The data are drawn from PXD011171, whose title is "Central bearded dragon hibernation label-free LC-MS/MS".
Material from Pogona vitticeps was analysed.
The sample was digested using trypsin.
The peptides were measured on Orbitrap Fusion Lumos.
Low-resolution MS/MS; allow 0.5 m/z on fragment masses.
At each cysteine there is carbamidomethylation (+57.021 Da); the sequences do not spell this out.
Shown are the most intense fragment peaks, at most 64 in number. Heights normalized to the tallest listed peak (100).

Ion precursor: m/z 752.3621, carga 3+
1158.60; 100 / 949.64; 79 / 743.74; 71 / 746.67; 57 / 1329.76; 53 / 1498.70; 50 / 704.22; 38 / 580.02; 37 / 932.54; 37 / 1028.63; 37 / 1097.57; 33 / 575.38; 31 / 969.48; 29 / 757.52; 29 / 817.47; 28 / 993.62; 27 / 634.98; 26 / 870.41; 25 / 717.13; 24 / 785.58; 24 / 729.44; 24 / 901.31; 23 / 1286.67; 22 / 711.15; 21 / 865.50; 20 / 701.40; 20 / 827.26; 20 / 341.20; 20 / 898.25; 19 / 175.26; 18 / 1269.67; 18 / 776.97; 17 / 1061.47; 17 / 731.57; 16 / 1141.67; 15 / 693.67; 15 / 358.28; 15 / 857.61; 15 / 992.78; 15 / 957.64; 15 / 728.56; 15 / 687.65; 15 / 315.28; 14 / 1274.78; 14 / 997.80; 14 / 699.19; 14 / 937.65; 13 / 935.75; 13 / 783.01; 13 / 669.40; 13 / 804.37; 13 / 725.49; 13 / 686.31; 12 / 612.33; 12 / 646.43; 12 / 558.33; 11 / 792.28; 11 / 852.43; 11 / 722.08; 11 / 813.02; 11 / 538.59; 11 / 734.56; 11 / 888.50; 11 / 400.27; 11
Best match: AKASPACAPDQPEDLEGSRGAK
Confidence in the match: 0.99
Elemental formula: C92H151N29O35S
Calculated monoisotopic mass: 2254.0648 Da
Precursor error: -0.1 ppm
Cleavages seen: 13 of 21
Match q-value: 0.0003
Taxon: Pogona vitticeps
Assigned peaks:
341.20	b4-NH3
358.28	b4
558.33	y6-NH3
575.38	y6
580.02	y11^2+
634.98	y12-H2O^2+
669.40	b7-NH3
686.31	b7
701.40	y13^2+
729.44	a8
746.67	p-H2O^3+
757.52	b8
785.58	y15^2+
817.47	y8
865.50	y16^2+
901.31	y17^2+
932.54	y9
949.64	y18^2+
969.48	b10
1028.63	y20^2+
1061.47	y10
1097.57	b11
1158.60	y11
1269.67	y12-NH3
1286.67	y12
1498.70	y14